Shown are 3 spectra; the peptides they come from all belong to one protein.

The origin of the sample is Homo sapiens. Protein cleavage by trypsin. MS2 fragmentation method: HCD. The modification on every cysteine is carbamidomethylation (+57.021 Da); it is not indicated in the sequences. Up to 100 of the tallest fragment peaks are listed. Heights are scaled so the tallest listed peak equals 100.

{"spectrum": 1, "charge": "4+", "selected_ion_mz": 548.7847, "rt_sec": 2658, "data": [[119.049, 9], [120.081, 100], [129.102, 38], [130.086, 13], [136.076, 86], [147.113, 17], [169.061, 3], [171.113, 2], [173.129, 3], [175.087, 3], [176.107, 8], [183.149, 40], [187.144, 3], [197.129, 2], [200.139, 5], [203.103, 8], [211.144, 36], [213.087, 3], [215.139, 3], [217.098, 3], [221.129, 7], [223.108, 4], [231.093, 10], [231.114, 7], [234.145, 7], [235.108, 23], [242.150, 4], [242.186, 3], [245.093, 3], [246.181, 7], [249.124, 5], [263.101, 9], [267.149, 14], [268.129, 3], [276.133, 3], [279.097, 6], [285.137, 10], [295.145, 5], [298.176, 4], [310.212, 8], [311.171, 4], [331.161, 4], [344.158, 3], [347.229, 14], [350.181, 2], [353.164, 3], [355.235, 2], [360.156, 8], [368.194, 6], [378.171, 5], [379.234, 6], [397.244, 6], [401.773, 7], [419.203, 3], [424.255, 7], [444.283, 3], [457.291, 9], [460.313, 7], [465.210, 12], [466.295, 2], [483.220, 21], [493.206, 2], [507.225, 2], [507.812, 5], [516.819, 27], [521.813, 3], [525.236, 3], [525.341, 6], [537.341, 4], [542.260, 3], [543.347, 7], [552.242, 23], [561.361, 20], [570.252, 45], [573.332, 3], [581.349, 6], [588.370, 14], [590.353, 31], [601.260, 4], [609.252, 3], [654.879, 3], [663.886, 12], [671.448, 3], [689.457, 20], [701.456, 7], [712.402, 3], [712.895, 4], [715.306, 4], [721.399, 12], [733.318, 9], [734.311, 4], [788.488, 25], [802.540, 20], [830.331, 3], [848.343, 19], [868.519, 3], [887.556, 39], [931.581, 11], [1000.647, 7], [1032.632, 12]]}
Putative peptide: EGAKDSYDFFTEIKTITVK
Probability: 99%
Could also be: none close
What each peak is:
147.113 → y1
246.181 → y2
347.229 → y3
460.313 → y4
561.361 → y5
689.457 → y6
802.540 → y7
401.773 → y7(2+)
931.581 → y8
466.295 → y8(2+)
1032.632 → y9
516.819 → y9(2+)
590.353 → y10(2+)
663.886 → y11(2+)
721.399 → y12(2+)
129.102 → y1-H2O
130.086 → y1-NH3
543.347 → y5-H2O
671.448 → y6-H2O
457.291 → y8-H2O(2+)
507.812 → y9-H2O(2+)
581.349 → y10-H2O(2+)
654.879 → y11-H2O(2+)
712.402 → y12-H2O(2+)
712.895 → y12-NH3(2+)
169.061 → b2-H2O
368.194 → b4-H2O
483.220 → b5-H2O
570.252 → b6-H2O
733.318 → b7-H2O
848.343 → b8-H2O
187.144 → internal TI-CO
197.129 → internal TI-H2O
200.139 → internal AK
215.139 → internal TI
221.129 → internal FT-CO
231.114 → internal FT-H2O
235.108 → internal DF-CO
242.186 → internal IK
249.124 → internal FT
263.101 → internal DF
267.149 → internal FF-CO
279.097 → internal YD
295.145 → internal FF
331.161 → internal KDS
444.283 → internal KTIT
525.236 → internal FFTE
120.081 → immonium F
136.076 → immonium Y
Probable co-eluting peptide: PLVSIGALISK (2+, m/z 549.35): b2 211.144, y2 234.145, b3 310.212, b4 397.244, y6 588.370, y7 701.456, y8 788.488, y9 887.556, y10 1000.647

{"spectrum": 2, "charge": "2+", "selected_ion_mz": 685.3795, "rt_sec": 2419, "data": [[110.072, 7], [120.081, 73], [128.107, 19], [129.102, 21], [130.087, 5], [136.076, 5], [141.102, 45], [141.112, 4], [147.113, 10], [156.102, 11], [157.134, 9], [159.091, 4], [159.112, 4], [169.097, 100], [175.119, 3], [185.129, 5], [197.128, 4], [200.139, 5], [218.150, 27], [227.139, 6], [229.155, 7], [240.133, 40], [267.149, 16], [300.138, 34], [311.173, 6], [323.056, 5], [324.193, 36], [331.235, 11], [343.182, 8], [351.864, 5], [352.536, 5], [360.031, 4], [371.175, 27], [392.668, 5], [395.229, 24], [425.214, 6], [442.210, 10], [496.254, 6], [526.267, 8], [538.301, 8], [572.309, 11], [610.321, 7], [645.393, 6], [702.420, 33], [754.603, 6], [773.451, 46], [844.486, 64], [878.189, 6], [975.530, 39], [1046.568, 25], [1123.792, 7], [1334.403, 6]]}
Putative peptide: (+42.01)-IAPAMAAGNTVIAK
Probability: 99%
Could also be: none close
What each peak is:
147.113 → y1
218.150 → y2
331.235 → y3
645.393 → y6
702.420 → y7
773.451 → y8
844.486 → y9
975.530 → y10
1046.568 → y11
572.309 → y12(2+)
156.102 → b1
227.139 → b2
324.193 → b3
395.229 → b4
526.267 → b5
129.102 → y1-H2O
130.087 → y1-NH3
200.139 → y2-H2O
128.107 → a1
141.102 → internal AP-CO
157.134 → internal IA-CO
169.097 → internal AP
185.129 → internal IA
240.133 → internal APA
300.138 → internal PAM
371.175 → internal APAM
442.210 → internal PAMAA

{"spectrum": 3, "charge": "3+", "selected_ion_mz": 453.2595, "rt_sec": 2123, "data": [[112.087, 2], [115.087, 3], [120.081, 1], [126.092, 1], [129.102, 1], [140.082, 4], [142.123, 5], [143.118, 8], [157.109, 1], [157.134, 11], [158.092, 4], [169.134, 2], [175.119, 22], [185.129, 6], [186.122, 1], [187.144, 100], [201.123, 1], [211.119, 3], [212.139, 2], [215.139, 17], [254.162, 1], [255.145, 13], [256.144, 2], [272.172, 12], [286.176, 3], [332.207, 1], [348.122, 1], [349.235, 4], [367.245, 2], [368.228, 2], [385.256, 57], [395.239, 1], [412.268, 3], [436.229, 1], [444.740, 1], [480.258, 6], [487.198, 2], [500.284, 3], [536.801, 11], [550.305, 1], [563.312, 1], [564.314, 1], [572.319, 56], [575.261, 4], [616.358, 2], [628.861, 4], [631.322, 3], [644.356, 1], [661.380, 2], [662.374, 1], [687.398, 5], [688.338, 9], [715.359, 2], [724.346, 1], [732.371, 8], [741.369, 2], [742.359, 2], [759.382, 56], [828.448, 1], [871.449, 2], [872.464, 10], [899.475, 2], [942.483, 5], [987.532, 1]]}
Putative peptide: TLALARTMDIPR
Probability: 99%
Could also be: none close
What each peak is:
175.119 → y1
272.172 → y2
385.256 → y3
500.284 → y4
631.322 → y5
732.371 → y6
444.740 → y7(2+)
480.258 → y8(2+)
536.801 → y9(2+)
572.319 → y10(2+)
628.861 → y11(2+)
215.139 → b2
286.176 → b3
157.109 → y1-H2O
158.092 → y1-NH3
254.162 → y2-H2O
255.145 → y2-NH3
367.245 → y3-H2O
368.228 → y3-NH3
871.449 → y7-NH3
436.229 → y7-NH3(2+)
942.483 → y8-NH3
563.312 → y10-H2O(2+)
187.144 → a2
157.134 → internal LA-CO
185.129 → internal LA
348.122 → internal TMD
412.268 → internal ALAR
112.087 → immonium R-NH3

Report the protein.
2-aminomuconic semialdehyde dehydrogenase (ALDH8A1, Q9H2A2).

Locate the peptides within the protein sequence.
TLALARTMDIPR (98-109), IAPAMAAGNTVIAK (165-178), EGAKDSYDFFTEIKTITVK (468-486).

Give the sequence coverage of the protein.
45 of 487 amino acid residues (9%).